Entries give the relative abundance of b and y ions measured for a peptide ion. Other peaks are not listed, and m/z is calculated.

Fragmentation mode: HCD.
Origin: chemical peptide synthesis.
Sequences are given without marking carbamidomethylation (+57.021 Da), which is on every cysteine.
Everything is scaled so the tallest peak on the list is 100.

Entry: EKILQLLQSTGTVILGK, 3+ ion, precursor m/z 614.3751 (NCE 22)
147.113 14 y1
204.134 20 y2
317.218 20 y3
419.773 37 b7^2
483.803 40 b8^2
484.313 35 b4
502.293 41 y10^2
527.319 22 b9^2
558.835 17 y11^2
630.419 16 y6
679.406 40 y13^2
687.440 75 y7
725.456 31 b6
788.488 38 y8
838.540 28 b7
875.520 100 y9
1003.578 58 y10

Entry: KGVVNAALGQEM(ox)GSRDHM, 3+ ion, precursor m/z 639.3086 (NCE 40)
150.058 28 y1
186.124 25 b2
285.192 39 b3
287.117 32 y2
320.692 15 b7^2
351.653 8 y6^2
384.261 41 b4
402.144 8 y3
425.171 7 y7^2
498.303 21 b5
558.245 14 y4
569.341 75 b6
640.378 100 b7
702.299 79 y6
753.462 29 b8
810.483 14 b9
849.334 19 y7
938.542 8 b10
978.377 14 y8
1163.457 9 y10

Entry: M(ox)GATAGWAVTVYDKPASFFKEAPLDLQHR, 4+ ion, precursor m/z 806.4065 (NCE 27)
175.119 17 y1
205.064 91 b2
276.101 73 b3
312.178 5 y2
377.149 20 b4
439.746 17 y7^2
440.236 15 y3
448.186 13 b5
475.264 11 y8^2
505.208 4 b6
539.786 2 y9^2
553.320 25 y4
585.977 3 y15^3
603.833 10 y10^2
628.676 7 y16^3
668.347 8 y5
677.367 8 y11^2
691.287 4 b7
721.372 10 y18^3
734.350 3 b14^2
750.902 3 y12^2
754.395 3 y19^3
781.432 9 y6
782.381 9 b22^3
788.078 21 y20^3
821.101 11 y21^3
844.780 16 y22^3
878.462 100 y15^2
878.484 100 y7
906.806 8 y23^3
925.813 31 y24^3
942.510 15 y16^2
949.492 45 y25^3
949.521 45 y8
962.440 5 b10
983.175 33 y26^3
1000.023 15 y17^2
1006.854 4 y27^3
1025.861 5 y28^3
1078.564 18 y9
1081.555 29 y18^2
1131.089 11 y19^2
1181.613 25 y20^2
1231.147 13 y21^2
1266.666 7 y22^2